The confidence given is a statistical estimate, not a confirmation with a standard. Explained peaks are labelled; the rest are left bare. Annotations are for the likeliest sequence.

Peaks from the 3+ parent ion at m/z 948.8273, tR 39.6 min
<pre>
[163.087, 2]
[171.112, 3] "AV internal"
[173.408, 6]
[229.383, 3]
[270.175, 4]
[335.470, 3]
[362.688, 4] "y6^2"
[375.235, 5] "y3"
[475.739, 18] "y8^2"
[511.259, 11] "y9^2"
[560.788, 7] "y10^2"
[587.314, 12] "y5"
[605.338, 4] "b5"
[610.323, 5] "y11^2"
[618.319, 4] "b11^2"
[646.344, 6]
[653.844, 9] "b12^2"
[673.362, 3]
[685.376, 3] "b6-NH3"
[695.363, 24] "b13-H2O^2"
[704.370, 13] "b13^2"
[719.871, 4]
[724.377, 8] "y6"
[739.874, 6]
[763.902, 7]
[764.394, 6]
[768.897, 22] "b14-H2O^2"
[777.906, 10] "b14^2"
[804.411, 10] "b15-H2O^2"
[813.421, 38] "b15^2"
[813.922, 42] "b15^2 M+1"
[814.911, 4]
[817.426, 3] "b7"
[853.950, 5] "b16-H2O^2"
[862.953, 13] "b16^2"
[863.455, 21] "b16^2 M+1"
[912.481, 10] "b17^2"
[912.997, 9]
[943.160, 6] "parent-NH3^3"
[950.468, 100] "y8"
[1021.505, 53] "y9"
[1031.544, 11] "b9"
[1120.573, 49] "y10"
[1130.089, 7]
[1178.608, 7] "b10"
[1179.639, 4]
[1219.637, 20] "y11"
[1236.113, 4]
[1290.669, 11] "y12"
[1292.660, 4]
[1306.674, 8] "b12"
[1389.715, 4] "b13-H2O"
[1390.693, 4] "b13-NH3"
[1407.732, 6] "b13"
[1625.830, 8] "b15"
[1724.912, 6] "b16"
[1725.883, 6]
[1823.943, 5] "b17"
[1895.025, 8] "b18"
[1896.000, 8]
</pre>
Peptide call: VFTTRPDTIFGATFAVVAPEHPDLSR
Reliability: high
Calculated monoisotopic mass: 2843.4606 Da
Precursor error: -0.2 ppm
Taxon: Ferrimicrobium acidiphilum
Precursor neutral mass: 2843.460 Da
Stretches of unproven order: V1-R5, P6-D7, T8-I9, P19-E20, P22-D23, L24-R26

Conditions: Sample organism: Ferrimicrobium acidiphilum DSM 19497. Sample details: strain: DSM 19497; material: cells. Cleaved with trypsin. For these measurements the instrument was Orbitrap Fusion and fragmentation was done by HCD.